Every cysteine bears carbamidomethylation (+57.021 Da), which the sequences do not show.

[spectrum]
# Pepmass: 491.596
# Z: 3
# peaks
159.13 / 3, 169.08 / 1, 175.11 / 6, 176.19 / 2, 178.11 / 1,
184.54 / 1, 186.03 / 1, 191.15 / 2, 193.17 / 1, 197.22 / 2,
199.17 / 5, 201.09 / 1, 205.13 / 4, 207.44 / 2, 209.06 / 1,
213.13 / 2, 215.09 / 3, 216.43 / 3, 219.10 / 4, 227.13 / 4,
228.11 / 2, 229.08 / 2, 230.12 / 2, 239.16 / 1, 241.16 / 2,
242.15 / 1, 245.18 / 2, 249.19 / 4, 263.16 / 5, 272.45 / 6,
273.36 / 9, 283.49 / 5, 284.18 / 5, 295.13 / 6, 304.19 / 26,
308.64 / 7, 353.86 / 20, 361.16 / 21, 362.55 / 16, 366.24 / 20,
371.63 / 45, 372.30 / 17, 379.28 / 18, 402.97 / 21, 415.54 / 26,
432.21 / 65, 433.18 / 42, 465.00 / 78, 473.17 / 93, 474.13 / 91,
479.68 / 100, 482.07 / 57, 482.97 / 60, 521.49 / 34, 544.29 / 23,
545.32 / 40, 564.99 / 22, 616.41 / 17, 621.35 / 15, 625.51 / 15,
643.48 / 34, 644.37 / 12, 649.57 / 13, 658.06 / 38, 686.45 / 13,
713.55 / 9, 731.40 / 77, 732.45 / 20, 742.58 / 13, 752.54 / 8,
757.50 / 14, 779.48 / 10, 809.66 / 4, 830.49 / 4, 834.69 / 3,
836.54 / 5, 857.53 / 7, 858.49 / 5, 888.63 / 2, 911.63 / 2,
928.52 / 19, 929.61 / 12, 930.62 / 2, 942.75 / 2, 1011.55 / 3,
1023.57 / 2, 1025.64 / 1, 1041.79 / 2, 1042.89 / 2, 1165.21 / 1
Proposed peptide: ASSVAQVVN(+0.98)ALQER (99%)
Calculated mass: 1471.7631 Da; Intensity explained: 44%; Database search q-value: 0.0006; Order not shown by the fragments: A1-S2, S3-V4, A5-Q6
Ions assigned:
y(1) 175.11
y(2) 304.19
y(3) 432.21
y(4) 545.32
y(4)²⁺ 273.36
y(5) 616.41
y(5)²⁺ 308.64
y(6) 731.40
y(6)²⁺ 366.24
y(7) 830.49
y(10)²⁺ 564.99
y(12)²⁺ 658.06
b(2) 159.13
b(6) 544.29
b(7) 643.48
b(8) 742.58
b(8)²⁺ 371.63
b(9) 857.53
b(10) 928.52
b(10)²⁺ 465.00
b(11)²⁺ 521.49
b(11)-H2O 1023.57
b(7) iso1 644.37
y(6) iso1 732.45
b(9) iso1 858.49

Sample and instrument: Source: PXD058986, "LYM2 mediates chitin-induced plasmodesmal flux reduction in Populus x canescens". The sample analysed here came from Populus tremula x Populus alba. Sample details: strain: INRA 717-1B4; material: leaf; extract: chitin bead affinity pull-down, SDS-PAGE gel slice in-gel tryptic digest. Cleaved with trypsin. Tandem mass spectra were obtained on LTQ Orbitrap Velos. Fragment tolerance: 0.5 m/z.